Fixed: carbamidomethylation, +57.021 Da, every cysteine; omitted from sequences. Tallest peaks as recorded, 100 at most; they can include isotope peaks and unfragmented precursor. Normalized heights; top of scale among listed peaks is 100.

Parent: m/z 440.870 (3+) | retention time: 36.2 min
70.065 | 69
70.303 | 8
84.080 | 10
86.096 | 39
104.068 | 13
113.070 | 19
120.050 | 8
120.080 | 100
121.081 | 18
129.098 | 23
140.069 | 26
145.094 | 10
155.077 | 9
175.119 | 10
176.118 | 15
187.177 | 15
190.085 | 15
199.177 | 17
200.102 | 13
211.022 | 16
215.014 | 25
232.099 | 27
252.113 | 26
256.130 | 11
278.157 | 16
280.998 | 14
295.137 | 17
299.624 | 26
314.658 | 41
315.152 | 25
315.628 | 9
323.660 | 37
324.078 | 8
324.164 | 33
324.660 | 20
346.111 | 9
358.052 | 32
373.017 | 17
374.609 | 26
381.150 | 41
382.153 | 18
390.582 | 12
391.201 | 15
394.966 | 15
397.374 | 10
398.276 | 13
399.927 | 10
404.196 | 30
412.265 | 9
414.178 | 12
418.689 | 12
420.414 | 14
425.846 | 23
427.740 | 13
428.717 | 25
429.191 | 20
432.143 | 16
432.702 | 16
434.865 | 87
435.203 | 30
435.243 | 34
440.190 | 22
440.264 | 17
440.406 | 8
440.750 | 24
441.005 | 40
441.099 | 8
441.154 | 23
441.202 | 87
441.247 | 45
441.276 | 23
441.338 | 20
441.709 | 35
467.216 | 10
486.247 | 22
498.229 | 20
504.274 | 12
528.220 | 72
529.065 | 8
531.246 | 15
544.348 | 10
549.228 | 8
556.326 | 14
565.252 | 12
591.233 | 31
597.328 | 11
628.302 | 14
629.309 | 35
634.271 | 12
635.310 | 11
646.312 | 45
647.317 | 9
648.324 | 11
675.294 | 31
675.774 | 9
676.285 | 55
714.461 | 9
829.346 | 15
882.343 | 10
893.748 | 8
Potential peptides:
1. NHEFFPGTTDR (high)
Chemical formula: C58H81N17O19
Monoisotopic mass: 1319.5895 Da
Share of listed intensity explained: 33%
Cleavages seen: 7 of 10
Observed mass: 1319.588 Da
Order taken from the database: N1-H2, P6-G7, T9-D10
Fragment assignments: immonium P 70.065 | immonium F 120.080 | y1 175.119 | b2 252.113 | internal PGT 256.130 | y6-H2O 2+ 314.658 | y6-NH3 2+ 315.152 | y6 2+ 323.660 | b3 381.150 | b3 isotope 382.153 | y3 391.201 | internal HEF 414.178 | precursor-H2O 3+ 434.865 | precursor-H2O 3+ isotope 435.203 | b4 528.220 | y5-H2O 531.246 | y6-H2O 628.302 | y6 646.312 | y6 isotope 647.317 | b5 675.294 | b7 829.346

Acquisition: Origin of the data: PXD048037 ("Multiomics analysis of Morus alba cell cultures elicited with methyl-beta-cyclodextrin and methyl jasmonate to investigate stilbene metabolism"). Sample from Morus alba. Sample conditions: material: suspension culture cells; extract: total protein, phenol extraction, tryptic digest. Digestion enzyme: trypsin. Precursors were fragmented using CID; instrument: 6550 iFunnel Q-TOF LC/MS.